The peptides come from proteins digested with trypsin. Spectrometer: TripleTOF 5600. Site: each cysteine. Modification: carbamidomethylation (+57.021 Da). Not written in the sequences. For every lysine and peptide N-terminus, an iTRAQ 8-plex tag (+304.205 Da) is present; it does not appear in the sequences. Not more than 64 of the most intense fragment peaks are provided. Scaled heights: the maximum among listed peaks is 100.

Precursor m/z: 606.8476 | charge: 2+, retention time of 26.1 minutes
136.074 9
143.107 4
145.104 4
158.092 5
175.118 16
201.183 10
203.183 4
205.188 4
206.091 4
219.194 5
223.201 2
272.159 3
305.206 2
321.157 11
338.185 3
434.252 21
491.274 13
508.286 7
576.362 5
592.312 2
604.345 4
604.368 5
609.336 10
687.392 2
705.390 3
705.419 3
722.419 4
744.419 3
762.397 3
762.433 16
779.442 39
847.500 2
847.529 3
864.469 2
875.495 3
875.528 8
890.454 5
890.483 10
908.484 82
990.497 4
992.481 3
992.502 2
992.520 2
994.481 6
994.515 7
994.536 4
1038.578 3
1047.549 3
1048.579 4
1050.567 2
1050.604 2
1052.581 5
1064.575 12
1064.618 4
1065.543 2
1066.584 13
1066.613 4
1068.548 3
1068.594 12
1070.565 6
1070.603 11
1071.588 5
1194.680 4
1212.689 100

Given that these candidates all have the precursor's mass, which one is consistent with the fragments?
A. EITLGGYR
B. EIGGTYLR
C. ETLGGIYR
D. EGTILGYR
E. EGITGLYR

E - EGITGLYR.

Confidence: secure, 99%
Peak assignments: 1212.689: parent, 779.442: y_7, 434.252: b_1, 175.118: y_1, 762.433: b_5, 491.274: b_2, 321.157: y_2-NH3, 609.336: y_5, 136.074: imm(Y), 875.528: b_6, 508.286: y_4, 576.362: a_3, 158.092: y_1-NH3, 604.368: b_3, 722.419: y_6, 272.159: int. GIT, 744.419: b_5-H2O, 1038.578: b_7, 338.185: y_2, 705.419: b_4, 705.390: y_6-NH3, 687.392: b_4-H2O, 592.312: y_5-NH3